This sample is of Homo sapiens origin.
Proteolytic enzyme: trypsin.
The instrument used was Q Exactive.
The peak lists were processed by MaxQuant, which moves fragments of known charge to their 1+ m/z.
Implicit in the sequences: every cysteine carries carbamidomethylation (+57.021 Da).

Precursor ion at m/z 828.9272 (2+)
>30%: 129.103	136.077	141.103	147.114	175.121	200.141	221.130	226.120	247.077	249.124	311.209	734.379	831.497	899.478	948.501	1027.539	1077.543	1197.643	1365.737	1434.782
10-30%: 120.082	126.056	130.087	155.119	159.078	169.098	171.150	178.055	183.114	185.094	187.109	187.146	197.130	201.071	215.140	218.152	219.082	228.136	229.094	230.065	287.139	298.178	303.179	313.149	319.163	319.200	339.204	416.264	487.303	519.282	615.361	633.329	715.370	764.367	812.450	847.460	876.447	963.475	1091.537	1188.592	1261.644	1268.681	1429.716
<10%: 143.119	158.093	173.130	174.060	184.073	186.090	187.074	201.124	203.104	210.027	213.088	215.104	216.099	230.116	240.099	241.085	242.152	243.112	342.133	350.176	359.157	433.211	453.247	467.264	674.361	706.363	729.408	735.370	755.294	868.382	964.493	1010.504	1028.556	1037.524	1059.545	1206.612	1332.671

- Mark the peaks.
  y1+ +R = 175.121, y2+ +Q = 303.179, y3+ +L = 416.264, y4+ +A = 487.303, y5+ +Q = 615.361, y6+ +N = 729.408, y7+ +M(+15.99) = 876.447, y8+ +S = 963.475, y9+ +Q = 1091.537, y11+ +GL = 1261.644, y12+ +A = 1332.671, y13+ +P = 1429.716, y13++ = 715.370, b2+ +NI = 228.136, b5+ +PAG = 453.247, y1-NH3+ = 158.093, y8-CH4SO+ = 899.478, y9-CH4SO+ = 1027.539, y11-CH4SO+ = 1197.643, y12-CH4SO+ = 1268.681, y13-CH4SO+ = 1365.737, y13-H2O++ = 706.363, a2+ = 200.141

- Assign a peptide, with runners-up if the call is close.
  NIPAGLQSM(+15.99)NQALQR
Estimated confidence: 99%
Alternatives: -

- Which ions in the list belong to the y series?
  y1, y2, y3, y4, y5, y6, y7, y8, y9, y11, y12 and y13.

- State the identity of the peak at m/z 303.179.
  Peak m/z 303.179 -> y2+: the last 2 residues (QR), charge 1+.

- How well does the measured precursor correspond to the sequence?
  The calculated m/z comes out at 828.9279, for an error of -0.9 ppm.